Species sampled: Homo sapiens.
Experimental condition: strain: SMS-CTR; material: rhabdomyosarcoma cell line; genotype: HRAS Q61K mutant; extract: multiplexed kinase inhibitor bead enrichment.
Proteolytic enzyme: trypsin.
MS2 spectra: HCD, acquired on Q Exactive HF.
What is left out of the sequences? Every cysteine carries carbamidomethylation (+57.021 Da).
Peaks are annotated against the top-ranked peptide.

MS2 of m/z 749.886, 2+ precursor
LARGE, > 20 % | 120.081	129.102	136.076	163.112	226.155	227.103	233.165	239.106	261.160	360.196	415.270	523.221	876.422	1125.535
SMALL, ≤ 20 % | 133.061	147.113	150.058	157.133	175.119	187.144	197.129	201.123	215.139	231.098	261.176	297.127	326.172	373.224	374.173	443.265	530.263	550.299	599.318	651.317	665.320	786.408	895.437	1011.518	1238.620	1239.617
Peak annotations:
ion	m/z
imm F	120.08
y(1)	150.06
internal IT-CO	187.14
internal IT-H2O	197.13
internal IT	215.14
internal PK	226.16
internal PE	227.10
internal TE	231.10
a(2)	233.17
b(2)	261.16
y(2)	297.13
internal FPK	373.22
internal EFP	374.17
y(4)	523.22
internal PKPEF	599.32
y(5)	651.32
y(7)	895.44
y(9)	1125.54
y(10)	1238.62
y(10) isotope	1239.62
Candidates, best first:
1. LFITEFPKPEFM: 99%
Mods: none
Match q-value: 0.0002
Species: Homo sapiens
Observed mass: 1497.757 Da